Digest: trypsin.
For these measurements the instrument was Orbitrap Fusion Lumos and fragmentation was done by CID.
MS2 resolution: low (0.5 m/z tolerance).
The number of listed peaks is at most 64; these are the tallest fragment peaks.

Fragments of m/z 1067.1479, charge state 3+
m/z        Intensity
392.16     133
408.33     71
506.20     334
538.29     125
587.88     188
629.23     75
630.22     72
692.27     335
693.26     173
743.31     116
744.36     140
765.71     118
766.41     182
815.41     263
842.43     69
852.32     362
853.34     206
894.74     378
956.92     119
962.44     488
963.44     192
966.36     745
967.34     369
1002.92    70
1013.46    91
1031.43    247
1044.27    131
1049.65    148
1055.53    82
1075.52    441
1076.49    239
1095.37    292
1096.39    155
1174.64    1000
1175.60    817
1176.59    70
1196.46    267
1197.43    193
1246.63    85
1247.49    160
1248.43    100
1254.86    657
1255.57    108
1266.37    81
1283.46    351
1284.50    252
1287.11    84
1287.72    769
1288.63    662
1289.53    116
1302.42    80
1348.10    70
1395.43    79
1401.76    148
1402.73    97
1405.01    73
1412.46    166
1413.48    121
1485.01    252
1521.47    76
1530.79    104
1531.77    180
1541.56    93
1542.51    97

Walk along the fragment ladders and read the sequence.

Precursor m/z = 1067.1479, charge = 3+, neutral mass = 3198.422 Da.

The y-ion series, read from the C-terminus, with a start of 19.018 (water plus a proton):
y? 392.16: +373.14 = residues left unassigned
y? 506.20: +114.04 = N
y? 692.27: +186.07 = W
y? 852.32: +160.05 = C(+57.02)
y? 966.36: +114.04 = N
y? 1095.37: +129.01 = E
y? 1196.46: +101.09 = T
y? 1283.46: +87.00 = S
y? 1412.46: +129.00 = E
y? 1541.56: +129.10 = E
How far from the last y ion to MH+? 1657.87 = residues left unassigned

In the b series, reading runs from the N-terminus and begins at a proton (1.007):
b? 629.23: +628.22 = residues left unassigned
b? 744.36: +115.13 = D
b? 815.41: +71.05 = A
b? 962.44: +147.03 = F
b? 1075.52: +113.08 = L/I
b? 1287.72: +212.20 = a gap (could be D + P, or L/I + V, in either order)
b? 1401.76: +114.04 = N
b? 1530.79: +129.03 = E

From b 1530.79, y 1541.56 and the neutral mass: 128.09 = Q

What the steps support is (628.22 Da)DAFL(212.20 Da)NEQEESTENC(+57.02)WN(373.14 Da); they leave the rest open. L = Leu or Ile.

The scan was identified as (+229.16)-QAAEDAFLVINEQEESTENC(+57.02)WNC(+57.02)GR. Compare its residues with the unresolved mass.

(+229.16)-QAAE weighs 628.338, for the gap of 628.22.
VI weighs 212.152, for the gap of 212.20.
C(+57.02)GR weighs 373.153, for the gap of 373.14.
Total: 3198.419 Da calculated, 3198.422 Da from the precursor.

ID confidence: 99%
What each peak is: b9 or b19^2 1174.64, b10 1287.72, y7 966.36, b10 13C 1288.63, b20^2 1254.86, b7 962.44, b8 1075.52, b14^2 894.74, y7 13C 967.34, y6 852.32, y10 1283.46, y5 692.27, y4 506.20, y8 1095.37, y9 1196.46, b6 815.41, b23^2 1485.01, y10 13C 1284.50, b8 13C 1076.49, y6 13C 853.34, y9 13C 1197.43, b7 13C 963.44, b9^2 587.88, y5 13C 693.26, y11 1412.46, y8 13C 1096.39, b11 1401.76, b5 744.36, y3 392.16, b8^2 538.29, y11 13C 1413.48, y15^2 956.92, b12 1530.79, y12 13C 1542.51, b11 13C 1402.73, y12 1541.56, y16^2 1013.46, y10-NH3 1266.37, b4 629.23, b22^2 1405.01, b6^2 408.33, b21^2 1348.10, b16^2 1002.92